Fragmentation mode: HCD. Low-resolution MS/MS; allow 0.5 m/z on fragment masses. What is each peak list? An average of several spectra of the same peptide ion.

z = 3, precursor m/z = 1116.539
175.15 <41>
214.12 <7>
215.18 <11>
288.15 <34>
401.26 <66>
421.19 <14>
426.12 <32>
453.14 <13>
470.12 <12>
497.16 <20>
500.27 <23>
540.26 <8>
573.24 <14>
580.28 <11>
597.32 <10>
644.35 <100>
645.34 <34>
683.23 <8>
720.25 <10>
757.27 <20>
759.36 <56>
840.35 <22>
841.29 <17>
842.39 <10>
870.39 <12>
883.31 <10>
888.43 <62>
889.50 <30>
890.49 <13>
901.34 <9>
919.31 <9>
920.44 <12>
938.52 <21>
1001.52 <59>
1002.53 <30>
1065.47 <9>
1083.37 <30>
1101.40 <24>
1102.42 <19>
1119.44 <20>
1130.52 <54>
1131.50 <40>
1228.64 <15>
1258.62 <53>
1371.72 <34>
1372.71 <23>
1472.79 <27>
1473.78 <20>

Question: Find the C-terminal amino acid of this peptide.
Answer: Arginine, written R.

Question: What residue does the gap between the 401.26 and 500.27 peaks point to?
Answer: The residue mass of valine (V) is 99.07, which matches the gap of 99.01.

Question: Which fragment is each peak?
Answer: 175.15 (y1 +R); 288.15 (y2 +L); 401.26 (y3 +L); 500.27 (y4 +V); 644.35 (y6 +GS); 759.36 (y7 +D); 888.43 (y8 +E); 1001.52 (y9 +L); 1130.52 (y10 +E); 1258.62 (y11 +Q); 1371.72 (y12 +L); 1472.79 (y13 +T); 453.14 (b4); 919.31 (b8); 1119.44 (b10 +SL); 938.52 (b17^2); 870.39 (y8-H2O); 901.34 (b8-H2O); 1101.40 (b10-H2O); 540.26 (a5); 645.34 (y6+i); 889.50 (y8+i); 1002.53 (y9+i); 1102.42 (b10-H2O+i); 1131.50 (y10+i); 1372.71 (y12+i); 1473.78 (y13+i)

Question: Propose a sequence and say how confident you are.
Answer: FSAM(ox)DSTYSLPDNVAM(ox)LTLQELEDGSVLLR (0.99)

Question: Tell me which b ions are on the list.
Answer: b4, b8, b10 and b17.

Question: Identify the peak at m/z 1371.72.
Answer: Assignment for m/z 1371.72: y12, i.e. the last 12 residues (LQELEDGSVLLR), charge 1+.

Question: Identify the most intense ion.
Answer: The ion observed at m/z 644.35 is y6. It represents the last 6 residues (GSVLLR), charge 1+.